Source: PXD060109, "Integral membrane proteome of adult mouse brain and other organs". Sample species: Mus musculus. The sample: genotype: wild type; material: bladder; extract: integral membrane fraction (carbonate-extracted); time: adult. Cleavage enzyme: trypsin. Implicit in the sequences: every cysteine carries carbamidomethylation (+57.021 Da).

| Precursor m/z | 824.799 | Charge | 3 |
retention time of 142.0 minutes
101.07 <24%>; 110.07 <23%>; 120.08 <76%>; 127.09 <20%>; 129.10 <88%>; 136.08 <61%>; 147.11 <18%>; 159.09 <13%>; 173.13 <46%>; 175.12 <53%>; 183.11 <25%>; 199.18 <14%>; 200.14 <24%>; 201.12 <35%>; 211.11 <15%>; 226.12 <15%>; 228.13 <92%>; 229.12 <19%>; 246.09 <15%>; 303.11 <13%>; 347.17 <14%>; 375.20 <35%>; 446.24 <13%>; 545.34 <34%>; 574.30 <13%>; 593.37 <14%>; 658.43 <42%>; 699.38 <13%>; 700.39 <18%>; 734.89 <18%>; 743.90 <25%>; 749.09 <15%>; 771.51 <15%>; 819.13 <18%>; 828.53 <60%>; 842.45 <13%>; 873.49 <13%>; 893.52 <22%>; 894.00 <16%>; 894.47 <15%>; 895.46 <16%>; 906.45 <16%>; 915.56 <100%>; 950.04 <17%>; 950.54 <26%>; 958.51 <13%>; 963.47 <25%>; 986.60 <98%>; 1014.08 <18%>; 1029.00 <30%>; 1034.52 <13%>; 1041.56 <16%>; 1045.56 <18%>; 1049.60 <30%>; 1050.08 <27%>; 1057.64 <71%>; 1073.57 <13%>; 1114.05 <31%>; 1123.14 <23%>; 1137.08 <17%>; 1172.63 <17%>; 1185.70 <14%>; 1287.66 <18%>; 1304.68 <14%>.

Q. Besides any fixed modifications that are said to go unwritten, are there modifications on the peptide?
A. No, none.

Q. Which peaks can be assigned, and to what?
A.
175.12,y1 +R
545.34,y5
658.43,y6 +L
771.51,y7 +L
828.53,y8 +G
915.56,y9 +S
986.60,y10 +A
1057.64,y11 +A
593.37,y12++ +K
893.52,y17++
950.04,y18++ +L
1014.08,y19++ +Q
1049.60,y20++ +A
1123.14,y21++ +F
749.09,y21+++
228.13,b2 +LN
375.20,b3 +F
446.24,b4 +A
574.30,b5 +Q
1073.57,b9
1172.63,b10 +V
1287.66,b11 +D
743.90,b13++ +KA
211.11,b2-NH3
699.38,b12-H2O++
734.89,b13-H2O++
842.45,b16-H2O++
200.14,a2
819.13,parent-NH3+++
173.13,internal LS-CO
183.11,internal LS-H2O
201.12,internal LS
229.12,internal EV
347.17,internal FAQ
101.07,imm(Q)
120.08,imm(F)
950.54,y18++ iso1

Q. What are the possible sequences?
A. LNFAQLKEEVDKAASGLLSIGLR (confidence 0.99)